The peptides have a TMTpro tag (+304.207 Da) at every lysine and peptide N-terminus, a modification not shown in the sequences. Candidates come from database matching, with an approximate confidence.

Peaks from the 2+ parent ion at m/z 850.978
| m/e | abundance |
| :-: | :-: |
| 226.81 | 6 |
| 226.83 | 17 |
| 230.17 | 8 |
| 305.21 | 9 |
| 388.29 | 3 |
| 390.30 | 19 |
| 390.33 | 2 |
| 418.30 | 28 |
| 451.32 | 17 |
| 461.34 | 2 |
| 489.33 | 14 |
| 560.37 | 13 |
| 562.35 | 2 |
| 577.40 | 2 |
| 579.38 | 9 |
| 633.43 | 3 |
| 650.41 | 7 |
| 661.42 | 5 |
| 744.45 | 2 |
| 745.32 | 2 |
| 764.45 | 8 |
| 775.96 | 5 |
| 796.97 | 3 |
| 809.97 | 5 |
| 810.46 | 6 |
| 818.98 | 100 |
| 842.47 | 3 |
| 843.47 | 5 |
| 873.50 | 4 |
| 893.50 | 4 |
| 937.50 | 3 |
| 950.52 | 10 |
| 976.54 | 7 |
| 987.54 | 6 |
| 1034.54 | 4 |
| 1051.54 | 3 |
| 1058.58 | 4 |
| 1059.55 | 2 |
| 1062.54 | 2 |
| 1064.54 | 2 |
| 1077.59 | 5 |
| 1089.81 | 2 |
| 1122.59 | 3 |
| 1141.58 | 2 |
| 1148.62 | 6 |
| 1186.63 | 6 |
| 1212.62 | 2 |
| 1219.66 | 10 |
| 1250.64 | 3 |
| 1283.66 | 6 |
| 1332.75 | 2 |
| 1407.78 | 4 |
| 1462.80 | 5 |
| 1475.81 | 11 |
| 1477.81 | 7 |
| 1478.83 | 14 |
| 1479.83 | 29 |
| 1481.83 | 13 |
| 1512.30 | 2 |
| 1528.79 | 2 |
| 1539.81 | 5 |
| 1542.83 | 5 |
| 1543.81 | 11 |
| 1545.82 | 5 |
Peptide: IAATM[Oxidation]ENAQK - 99%
Modifications: oxidation on M5
Chemical formula: C60[13C]14H127N15[15N]4O23S
Explained intensity: 61%
Backbone bonds with an ion: 9 of 9
Protein match: Maltose/maltodextrin-binding periplasmic protein (malE, P0AEX9)
Stretches of unproven order: none
Interpreted peaks:
305.21	tag ion
390.30	a1
418.30	b1
451.32	y1
461.34	a2
489.33	b2
560.37	b3
562.35	y2-NH3
579.38	y2
633.43	a4
650.41	y3
661.42	b4
744.45	b5-CH4SO
764.45	y4
818.98	precursor-CH4SO^2
842.47	precursor-NH3^2
873.50	b6-CH4SO
893.50	y5
937.50	b6
976.54	y6-CH4SO
987.54	b7-CH4SO
1051.54	b7
1058.58	b8-CH4SO
1077.59	y7-CH4SO
1122.59	b8
1141.58	y7
1148.62	y8-CH4SO
1186.63	b9-CH4SO
1212.62	y8
1219.66	y9-CH4SO
1250.64	b9
1283.66	y9

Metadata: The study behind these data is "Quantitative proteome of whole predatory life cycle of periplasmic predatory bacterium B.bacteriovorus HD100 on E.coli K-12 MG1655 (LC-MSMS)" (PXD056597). The analysed material came from Bdellovibrio bacteriovorus HD100. Conditions of this sample: strain: HD100 and K-12 MG1655; material: cell pellet; genotype: wild type; medium: Ca/HEPES buffer. The protease here was trypsin. Instrument = Orbitrap Fusion Lumos.